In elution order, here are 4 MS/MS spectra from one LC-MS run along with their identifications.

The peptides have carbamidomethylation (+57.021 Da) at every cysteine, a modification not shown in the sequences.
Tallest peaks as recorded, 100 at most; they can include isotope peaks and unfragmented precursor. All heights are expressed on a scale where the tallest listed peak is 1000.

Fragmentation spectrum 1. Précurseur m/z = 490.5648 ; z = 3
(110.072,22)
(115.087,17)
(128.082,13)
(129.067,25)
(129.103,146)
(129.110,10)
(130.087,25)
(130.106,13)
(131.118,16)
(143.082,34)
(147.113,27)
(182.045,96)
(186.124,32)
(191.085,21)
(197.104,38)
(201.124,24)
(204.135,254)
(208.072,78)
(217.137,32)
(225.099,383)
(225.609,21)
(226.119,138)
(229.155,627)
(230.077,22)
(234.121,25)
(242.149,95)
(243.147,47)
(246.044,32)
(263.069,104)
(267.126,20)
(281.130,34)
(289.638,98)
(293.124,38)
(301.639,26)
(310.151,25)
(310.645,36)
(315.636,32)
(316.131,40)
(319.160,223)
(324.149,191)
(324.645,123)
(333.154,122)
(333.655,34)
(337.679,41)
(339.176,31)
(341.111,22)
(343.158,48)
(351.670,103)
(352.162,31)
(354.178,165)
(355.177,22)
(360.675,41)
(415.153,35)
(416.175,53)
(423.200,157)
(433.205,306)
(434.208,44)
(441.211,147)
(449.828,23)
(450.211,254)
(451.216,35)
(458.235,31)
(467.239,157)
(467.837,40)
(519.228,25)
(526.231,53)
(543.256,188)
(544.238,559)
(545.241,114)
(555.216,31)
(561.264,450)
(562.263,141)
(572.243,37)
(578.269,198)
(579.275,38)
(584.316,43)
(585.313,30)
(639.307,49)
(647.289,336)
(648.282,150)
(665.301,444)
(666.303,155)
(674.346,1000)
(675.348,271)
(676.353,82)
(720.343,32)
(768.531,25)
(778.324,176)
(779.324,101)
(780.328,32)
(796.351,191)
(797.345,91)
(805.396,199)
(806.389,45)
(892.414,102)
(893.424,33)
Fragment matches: y(1) = 147.113; y(2) = 204.135; y(3) = 319.160; y(4) = 433.205; y(5) = 561.264; y(6) = 674.346; y(6) 2+ = 337.679; y(7) = 805.396; y(8) = 892.414; b(2) = 225.099; b(4) = 450.211; b(4) 2+ = 225.609; b(5) = 578.269; b(5) 2+ = 289.638; b(6) = 665.301; b(6) 2+ = 333.154; b(7) = 796.351; y(1)-H2O = 129.103; y(1)-NH3 = 130.087; y(2)-H2O = 186.124; y(4)-NH3 = 416.175; y(5)-H2O = 543.256; y(5)-NH3 = 544.238; b(6)-H2O = 647.289; b(6)-NH3 = 648.282; b(6)-H2O 2+ = 324.149; b(6)-NH3 2+ = 324.645; b(7)-H2O = 778.324; a(2) = 197.104; internal PQ = 226.119; internal ND = 230.077; internal LQ = 242.149; internal PQQ = 354.178; internal PQQS = 441.211; imm(H) = 110.072; y(1)-H2O isotope = 130.106; b(6) 2+ isotope = 333.655; y(4) isotope = 434.208; b(4) isotope = 451.216; y(5)-NH3 isotope = 545.241; y(5) isotope = 562.263; b(5) isotope = 579.275; b(6) isotope = 666.303; y(6) isotope = 675.348; y(6) 2nd isotope = 676.353; b(7)-H2O isotope = 779.324; b(7)-H2O 2nd isotope = 780.328; y(8) isotope = 893.424
Leading candidate: SHPQQSMLQNDGK
How sure: 0.99
Monoisotopic mass: 1468.6729 Da | Precursor neutral mass: 1468.673 Da | Order not shown by the fragments: S1-H2, P3-Q4

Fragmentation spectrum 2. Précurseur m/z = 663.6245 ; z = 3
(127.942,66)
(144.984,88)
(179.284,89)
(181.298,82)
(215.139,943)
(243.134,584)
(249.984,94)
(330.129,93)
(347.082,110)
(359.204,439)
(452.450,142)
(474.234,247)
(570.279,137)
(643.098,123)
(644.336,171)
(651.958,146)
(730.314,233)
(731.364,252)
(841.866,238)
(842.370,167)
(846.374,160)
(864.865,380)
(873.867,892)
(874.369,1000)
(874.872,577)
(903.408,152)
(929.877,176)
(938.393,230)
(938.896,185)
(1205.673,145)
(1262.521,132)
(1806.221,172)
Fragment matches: y(3) = 359.204; y(4) = 474.234; y(6) = 644.336; y(7) = 731.364; y(9) = 903.408; y(14) 2+ = 730.314; y(17) 2+ = 873.867; y(18) 2+ = 938.393; b(2) = 243.134; y(17)-CH4SO 2+ = 841.866; y(17)-H2O 2+ = 864.865; y(18)-NH3 2+ = 929.877; a(2) = 215.139; y(17)-CH4SO 2+ isotope = 842.370; y(17) 2+ isotope = 874.369; y(17) 2+ 2nd isotope = 874.872; y(18) 2+ isotope = 938.896
Leading candidate: LEGTENHSM(ox)AGDSGIDSPR
How sure: 0.90
Monoisotopic mass: 1987.8541 Da | Precursor neutral mass: 1987.852 Da | Order not shown by the fragments: G3-E5, N6-A10, G11-D12, G14-I15, S17-R19

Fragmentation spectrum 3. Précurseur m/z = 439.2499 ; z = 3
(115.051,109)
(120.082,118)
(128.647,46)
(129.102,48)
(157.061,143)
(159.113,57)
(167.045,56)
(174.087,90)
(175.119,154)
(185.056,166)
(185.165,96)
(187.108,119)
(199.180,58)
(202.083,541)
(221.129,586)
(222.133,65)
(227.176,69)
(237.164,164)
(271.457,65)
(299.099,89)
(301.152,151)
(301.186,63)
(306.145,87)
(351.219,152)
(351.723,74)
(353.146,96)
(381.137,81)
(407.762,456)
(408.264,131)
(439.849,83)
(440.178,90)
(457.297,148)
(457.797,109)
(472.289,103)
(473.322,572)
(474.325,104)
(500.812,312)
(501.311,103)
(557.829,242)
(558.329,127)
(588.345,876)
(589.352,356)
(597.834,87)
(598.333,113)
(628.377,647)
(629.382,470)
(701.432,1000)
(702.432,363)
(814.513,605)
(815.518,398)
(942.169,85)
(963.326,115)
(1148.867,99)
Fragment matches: y(1) = 175.119; y(4) = 473.322; y(4) 2+ = 237.164; y(5) = 588.345; y(6) = 701.432; y(6) 2+ = 351.219; y(7) = 814.513; y(7) 2+ = 407.762; y(8) 2+ = 457.297; y(9) 2+ = 500.812; y(10) 2+ = 557.829; b(2) = 202.083; b(2)-NH3 = 185.056; b(3)-NH3 = 299.099; a(2) = 174.087; internal SV-CO = 159.113; internal SV = 187.108; internal IL-CO = 199.180; internal IL = 227.176; internal NSV = 301.152; y(6) 2+ isotope = 351.723; y(7) 2+ isotope = 408.264; y(8) 2+ isotope = 457.797; y(4) isotope = 474.325; y(9) 2+ isotope = 501.311; y(10) 2+ isotope = 558.329; y(5) isotope = 589.352; y(6) isotope = 702.432; y(7) isotope = 815.518
Leading candidate: SNNSVILDGLKR
How sure: 0.99
Monoisotopic mass: 1314.7256 Da | Precursor neutral mass: 1314.728 Da | Order not shown by the fragments: S1-N2, G9-K11

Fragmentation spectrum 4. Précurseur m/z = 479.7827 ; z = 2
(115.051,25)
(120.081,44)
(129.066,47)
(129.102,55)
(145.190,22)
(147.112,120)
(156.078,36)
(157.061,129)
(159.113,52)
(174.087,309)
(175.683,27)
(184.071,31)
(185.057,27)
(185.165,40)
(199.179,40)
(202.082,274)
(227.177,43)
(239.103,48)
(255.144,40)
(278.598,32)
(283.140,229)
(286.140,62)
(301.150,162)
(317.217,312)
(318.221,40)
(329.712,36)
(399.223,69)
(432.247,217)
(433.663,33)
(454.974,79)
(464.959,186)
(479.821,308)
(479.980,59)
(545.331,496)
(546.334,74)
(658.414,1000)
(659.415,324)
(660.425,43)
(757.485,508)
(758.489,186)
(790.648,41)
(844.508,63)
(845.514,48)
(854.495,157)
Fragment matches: y(1) = 147.112; y(3) = 317.217; y(4) = 432.247; y(5) = 545.331; y(6) = 658.414; y(6) 2+ = 329.712; y(7) = 757.485; y(8) = 844.508; b(2) = 202.082; b(3) = 301.150; y(1)-H2O = 129.102; b(2)-H2O = 184.071; b(2)-NH3 = 185.057; b(3)-H2O = 283.140; a(2) = 174.087; internal IL-CO = 199.179; internal IL = 227.177; internal LDG = 286.140; internal ILDG = 399.223; y(3) isotope = 318.221; y(5) isotope = 546.334; y(6) isotope = 659.415; y(6) 2nd isotope = 660.425; y(7) isotope = 758.489; y(8) isotope = 845.514
Leading candidate: NSVILDGLK
How sure: 0.99
Monoisotopic mass: 957.5495 Da | Precursor neutral mass: 957.551 Da | Order not shown by the fragments: G7-L8

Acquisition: Species sampled: Homo sapiens. How were the ions fragmented? By HCD.